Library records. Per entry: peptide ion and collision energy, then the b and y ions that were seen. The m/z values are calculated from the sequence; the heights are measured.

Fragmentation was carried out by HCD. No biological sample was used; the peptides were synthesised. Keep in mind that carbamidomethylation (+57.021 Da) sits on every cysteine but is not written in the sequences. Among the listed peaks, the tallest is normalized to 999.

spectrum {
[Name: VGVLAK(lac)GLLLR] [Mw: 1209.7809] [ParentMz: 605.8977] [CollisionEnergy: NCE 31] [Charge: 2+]
# MZ|norm. int.|annotation
157.0972|233|b(2)
175.1190|246|y(1)
256.1656|627|b(3)
288.2030|130|y(2)
369.2496|72|b(4)
386.2580|79|y(6)(2+)
401.2871|174|y(3)
421.7766|58|y(7)(2+)
440.2867|52|b(5)
478.3186|212|y(8)(2+)
514.3712|86|y(4)
518.8419|3|b(10)(2+)
527.8528|35|y(9)(2+)
556.3635|9|y(10)(2+)
571.3926|774|y(5)
640.4028|23|b(6)
697.4243|6|b(7)
771.5087|668|y(6)
842.5458|999|y(7)
923.5924|5|b(9)
955.6299|576|y(8)
1036.6765|4|b(10)
1054.6982|62|y(9)
1111.7197|128|y(10)
}

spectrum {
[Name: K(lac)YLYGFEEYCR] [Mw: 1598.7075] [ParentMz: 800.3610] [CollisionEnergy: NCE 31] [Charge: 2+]
# MZ|norm. int.|annotation
175.1190|663|y(1)
364.1867|999|b(2)
378.6527|367|y(5)(2+)
477.2708|898|b(3)
480.6976|44|y(7)(2+)
633.2899|143|b(9)(2+)
640.3341|32|b(4)
697.3555|44|b(5)
700.3030|25|y(10)(2+)
844.4240|101|b(6)
960.3880|302|y(7)
1236.5354|37|y(9)
}

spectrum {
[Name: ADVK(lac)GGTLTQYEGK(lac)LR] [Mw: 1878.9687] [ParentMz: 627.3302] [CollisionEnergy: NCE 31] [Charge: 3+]
# MZ|norm. int.|annotation
175.1190|479|y(1)
187.0713|222|b(2)
244.6632|11|y(3)(2+)
286.1397|101|b(3)
288.2030|608|y(2)
337.6952|5|y(5)(2+)
351.1768|13|b(7)(2+)
419.2269|33|y(6)(2+)
458.2427|230|b(9)(2+)
483.2562|112|y(7)(2+)
486.2558|377|b(4)
488.3191|119|y(3)
522.2720|55|b(10)(2+)
533.7800|42|y(8)(2+)
545.3406|877|y(4)
600.2988|40|b(6)
668.3250|16|b(12)(2+)
669.3566|119|y(11)(2+)
674.3832|999|y(5)
701.3464|280|b(7)
814.4305|207|b(8)
837.4465|827|y(6)
853.4358|8|b(15)(2+)
965.5051|232|y(7)
1043.5367|39|b(10)
1066.5527|139|y(8)
1179.6368|6|y(9)
1337.7059|8|y(11)
}

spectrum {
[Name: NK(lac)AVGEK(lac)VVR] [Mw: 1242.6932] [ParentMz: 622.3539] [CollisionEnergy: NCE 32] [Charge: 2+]
# MZ|norm. int.|annotation
175.1190|438|y(1)
274.1874|57|y(2)
315.1663|962|b(2)
336.1716|3|b(6)(2+)
373.2558|60|y(3)
386.2034|430|b(3)
429.7558|14|y(7)(2+)
485.2718|58|b(4)
542.2933|31|b(5)
565.3324|10|y(9)(2+)
573.3719|90|y(4)
671.3359|6|b(6)
702.4145|59|y(5)
759.4359|697|y(6)
858.5043|602|y(7)
871.4520|10|b(7)
929.5414|999|y(8)
970.5204|10|b(8)
1129.6576|5|y(9)
}